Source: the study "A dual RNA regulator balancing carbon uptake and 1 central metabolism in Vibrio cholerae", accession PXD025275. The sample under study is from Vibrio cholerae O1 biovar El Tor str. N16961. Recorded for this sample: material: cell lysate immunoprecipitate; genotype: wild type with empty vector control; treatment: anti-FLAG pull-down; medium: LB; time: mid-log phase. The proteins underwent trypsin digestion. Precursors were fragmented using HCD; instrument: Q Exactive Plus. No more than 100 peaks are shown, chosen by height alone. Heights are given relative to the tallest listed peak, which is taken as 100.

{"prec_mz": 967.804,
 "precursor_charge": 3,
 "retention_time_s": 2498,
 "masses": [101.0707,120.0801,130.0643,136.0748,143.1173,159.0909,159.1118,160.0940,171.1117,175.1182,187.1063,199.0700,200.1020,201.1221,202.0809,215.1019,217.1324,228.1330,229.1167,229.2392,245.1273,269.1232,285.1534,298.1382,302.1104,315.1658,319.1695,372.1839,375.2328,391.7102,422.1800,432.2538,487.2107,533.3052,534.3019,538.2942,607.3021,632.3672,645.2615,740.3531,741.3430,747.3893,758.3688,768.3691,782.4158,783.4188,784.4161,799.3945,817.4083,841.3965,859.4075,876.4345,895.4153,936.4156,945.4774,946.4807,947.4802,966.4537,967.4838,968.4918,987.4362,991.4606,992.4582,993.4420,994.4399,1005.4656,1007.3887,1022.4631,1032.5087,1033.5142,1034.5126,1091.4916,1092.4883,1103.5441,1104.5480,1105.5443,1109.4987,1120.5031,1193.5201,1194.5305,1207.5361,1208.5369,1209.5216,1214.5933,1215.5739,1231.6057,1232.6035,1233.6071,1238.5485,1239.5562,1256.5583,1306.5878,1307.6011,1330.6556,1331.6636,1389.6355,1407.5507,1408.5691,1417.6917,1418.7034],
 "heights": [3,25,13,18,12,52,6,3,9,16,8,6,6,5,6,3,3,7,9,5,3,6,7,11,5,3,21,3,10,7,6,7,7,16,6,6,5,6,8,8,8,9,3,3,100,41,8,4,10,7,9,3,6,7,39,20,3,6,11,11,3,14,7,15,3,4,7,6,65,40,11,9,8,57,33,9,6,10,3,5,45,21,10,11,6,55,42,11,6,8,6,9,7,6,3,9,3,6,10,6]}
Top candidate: AVNSDGTLTYSFVESVQASYPFYTVR
Match confidence: 99%
Calculated mass: 2900.3869 Da
Intensity explained: 65%
Backbone bonds with an ion: 19 of 25
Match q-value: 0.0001
From protein: cytochrome-c oxidase (VC_1442, Q9KS19)
Species: Vibrio cholerae
Assigned peaks: 782.42: y6; 1032.51: y8; 1103.54: y9; 1231.61: y10; 1232.60: y10 isotope; 783.42: y6 isotope; 1033.51: y8 isotope; 945.48: y7; 1104.55: y9 isotope; 120.08: imm F; 946.48: y7 isotope; 136.07: imm Y; 175.12: y1; 143.12: a2; 1034.51: y8 2nd isotope; 1233.61: y10 2nd isotope; 375.23: y3; 1417.69: y12; 1105.54: y9 2nd isotope; 229.12: internal VE; 859.41: b9; 1091.49: b11-H2O; 171.11: b2; 187.11: internal SV; 741.34: b8-NH3; 740.35: b8-H2O; 784.42: y6 2nd isotope; 1239.56: b12-NH3; 1092.49: b11-H2O isotope; 841.40: b9-H2O; 391.71: y6^2; 228.13: internal VQ; 285.15: b3; 487.21: b5; 1238.55: b12-H2O; 538.29: y4; 1022.46: b10; 200.10: internal QA; 1109.50: b11; 159.11: internal SV-CO; 202.08: internal NS; 1418.70: y12 isotope; 1330.66: y11; 1256.56: b12; 607.30: y10-H2O^2; 201.12: internal TV; 947.48: y7 2nd isotope; 1331.66: y11 isotope; 217.13: internal PF-CO; 372.18: b4; 101.07: imm Q; 758.37: b8; 315.17: internal SVQ; 245.13: internal PF